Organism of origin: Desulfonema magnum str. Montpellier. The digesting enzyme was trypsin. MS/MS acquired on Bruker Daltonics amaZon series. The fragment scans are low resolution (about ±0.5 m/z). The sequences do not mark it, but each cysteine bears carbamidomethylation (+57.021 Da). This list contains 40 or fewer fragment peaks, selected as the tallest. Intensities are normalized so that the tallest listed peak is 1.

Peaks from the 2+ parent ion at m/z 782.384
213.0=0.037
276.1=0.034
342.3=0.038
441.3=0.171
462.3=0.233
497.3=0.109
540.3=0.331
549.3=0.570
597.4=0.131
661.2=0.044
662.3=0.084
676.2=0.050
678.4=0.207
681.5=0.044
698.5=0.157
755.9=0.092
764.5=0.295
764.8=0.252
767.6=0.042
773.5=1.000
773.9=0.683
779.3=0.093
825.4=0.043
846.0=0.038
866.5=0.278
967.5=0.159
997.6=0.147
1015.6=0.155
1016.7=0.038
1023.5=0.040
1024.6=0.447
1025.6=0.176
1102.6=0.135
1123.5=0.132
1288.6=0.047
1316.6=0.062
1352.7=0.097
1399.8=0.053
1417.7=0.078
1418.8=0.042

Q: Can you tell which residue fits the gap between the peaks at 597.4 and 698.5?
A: The interval measures 101.1 and matches threonine (T), residue mass 101.0.

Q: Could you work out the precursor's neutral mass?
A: 1562.753 Da, the result of (m/z minus 1.00728) times 2.

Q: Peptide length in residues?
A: 14 residues long.

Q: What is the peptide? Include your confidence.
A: VIEVVGTSTESWEK (confident, 99%)

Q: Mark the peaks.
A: precursor-H2O^2 (773.5), y4 (549.3), y9 (1024.6), b5 (540.3), y7 (866.5), y3 (462.3), y5 (678.4), y9 13C (1025.6), b4 (441.3), y8 (967.5), b7 (698.5), b10 (1015.6), b10-H2O (997.6), b11 (1102.6), y10 (1123.5), b6 (597.4), y6 (779.3), b13 (1417.7), b13-H2O (1399.8), y12^2 (676.2), b12 (1288.6), y5-NH3 (661.2), b7-NH3 (681.5), b13 13C (1418.8), b8-H2O (767.6), b10 13C (1016.7), b3 (342.3), y2 (276.1)

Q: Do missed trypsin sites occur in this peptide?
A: Zero.

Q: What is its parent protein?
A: Dodecin domain-containing protein (dnm_095260, A0A975BXF4), residues 8 to 21.